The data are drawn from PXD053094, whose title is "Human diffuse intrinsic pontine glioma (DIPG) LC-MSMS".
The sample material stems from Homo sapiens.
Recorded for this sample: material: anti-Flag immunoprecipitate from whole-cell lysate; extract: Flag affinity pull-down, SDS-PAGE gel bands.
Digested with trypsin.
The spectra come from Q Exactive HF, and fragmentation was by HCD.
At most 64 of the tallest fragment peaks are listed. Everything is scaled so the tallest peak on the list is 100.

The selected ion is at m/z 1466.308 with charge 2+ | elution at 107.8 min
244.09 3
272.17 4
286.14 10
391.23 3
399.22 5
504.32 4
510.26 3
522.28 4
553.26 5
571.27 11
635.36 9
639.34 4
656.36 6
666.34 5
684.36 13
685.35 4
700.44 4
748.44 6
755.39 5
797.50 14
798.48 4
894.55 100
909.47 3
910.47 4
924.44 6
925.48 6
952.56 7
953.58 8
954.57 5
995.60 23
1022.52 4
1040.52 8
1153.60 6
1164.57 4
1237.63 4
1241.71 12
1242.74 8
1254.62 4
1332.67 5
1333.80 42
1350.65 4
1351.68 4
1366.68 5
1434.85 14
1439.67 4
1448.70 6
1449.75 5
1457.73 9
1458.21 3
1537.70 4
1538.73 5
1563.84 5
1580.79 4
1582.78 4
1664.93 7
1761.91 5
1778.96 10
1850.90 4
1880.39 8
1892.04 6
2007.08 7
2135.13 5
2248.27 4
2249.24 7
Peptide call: DGLLGDILQDLNTETPQITPPPVMILK
How sure: very likely
Other contenders: n/a
Modifications: none
Formula: C131H219N31O42S
Calculated monoisotopic mass: 2930.5675 Da
Explained intensity: 63%
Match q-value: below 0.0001
Organism: Homo sapiens
Order not fixed by the main ion series: D1-L3, G5-D6, L8-Q9, T13-E14, P16-I18, P22-V23, M24-K27
What each peak is: 504.32 y4, 700.44 y6, 797.50 y7, 894.55 y8, 995.60 y9, 1333.80 y12, 1434.85 y13, 1664.93 y15, 1778.96 y16, 1892.04 y17, 2007.08 y18, 286.14 b3, 399.22 b4, 571.27 b6, 684.36 b7, 1040.52 b10, 1153.60 b11, 2135.13 b20, 553.26 b6-H2O, 666.34 b7-H2O, 1022.52 b10-H2O, 1351.68 b13-NH3, 1580.79 b15-H2O, 656.36 a7, 244.09 internal-QD, 391.23 internal-PPPV, 522.28 internal-PPPVM